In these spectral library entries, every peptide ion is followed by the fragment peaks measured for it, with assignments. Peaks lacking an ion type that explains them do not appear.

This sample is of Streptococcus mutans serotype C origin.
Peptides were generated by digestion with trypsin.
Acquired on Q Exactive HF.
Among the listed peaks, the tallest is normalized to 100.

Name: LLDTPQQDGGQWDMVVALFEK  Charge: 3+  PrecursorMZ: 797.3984
(171.112,10) = internal-VA, (171.148,28) = internal-VV-CO, (199.145,10) = internal-VV, (199.180,43) = a2,
(201.123,12) = internal-LD-CO, (203.121,8) = internal-MV-CO, (217.081,29) = internal-DT, (226.117,25) = internal-PQ,
(227.174,29) = b2, (229.117,9) = internal-LD, (231.117,9) = internal-MV, (258.146,13) = y2-H2O,
(270.182,9) = internal-VVA, (276.155,14) = y2, (277.119,11) = internal-FE, (284.196,10) = internal-VAL,
(302.113,11) = internal-WD, (330.167,8) = internal-LDT, (342.203,39) = b3, (354.177,16) = internal-PQQ,
(358.135,8) = internal-QDGG, (423.225,59) = y3, (443.250,39) = b4, (469.200,29) = internal-PQQD,
(536.305,34) = y4, (607.345,56) = y5, (706.412,100) = y6, (805.487,47) = y7,
(936.509,34) = y8, (1051.550,49) = y9, (1130.552,12) = y20-NH3^2, (1153.542,16) = b11,
(1237.610,27) = y10, (1454.645,9) = b13
Match probability: 0.99